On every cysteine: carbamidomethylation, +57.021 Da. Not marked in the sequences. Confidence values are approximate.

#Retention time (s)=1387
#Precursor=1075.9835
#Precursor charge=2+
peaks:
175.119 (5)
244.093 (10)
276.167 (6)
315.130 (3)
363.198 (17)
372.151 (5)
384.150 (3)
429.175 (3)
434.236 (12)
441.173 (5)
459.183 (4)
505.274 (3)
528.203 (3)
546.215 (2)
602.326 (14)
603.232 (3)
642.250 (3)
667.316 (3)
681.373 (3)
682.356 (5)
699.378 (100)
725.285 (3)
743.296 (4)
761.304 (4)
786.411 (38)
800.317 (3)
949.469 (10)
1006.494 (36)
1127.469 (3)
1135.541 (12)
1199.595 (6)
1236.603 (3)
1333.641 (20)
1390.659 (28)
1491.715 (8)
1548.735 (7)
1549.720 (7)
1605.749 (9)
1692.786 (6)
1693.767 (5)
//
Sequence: GADAGSSGGTGPTEGYSPPAASTR
How sure: 99%
Modifications: none | Molecular formula: C87H135N27O37 | Monoisotopic mass: 2149.9512 Da | Mass error: +0.6 ppm
Explained peaks:
175.119  y1
244.093  b3
276.167  y2
315.130  b4
363.198  y3
372.151  b5
434.236  y4
441.173  b6-H2O
459.183  b6
505.274  y5
528.203  b7-H2O
546.215  b7
602.326  y6
603.232  b8
642.250  b9-H2O
667.316  y13++
681.373  y7-H2O
682.356  y7-NH3
699.378  y7
743.296  b10-H2O
761.304  b10
786.411  y8
800.317  b11-H2O
949.469  y9
1006.494  y10
1127.469  b14-H2O
1135.541  y11
1333.641  y13
1390.659  y14
1491.715  y15
1548.735  y16
1605.749  y17
1692.786  y18

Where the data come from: Sample details: run type: standard. Method used for fragmentation: HCD. Origin: chemical peptide synthesis.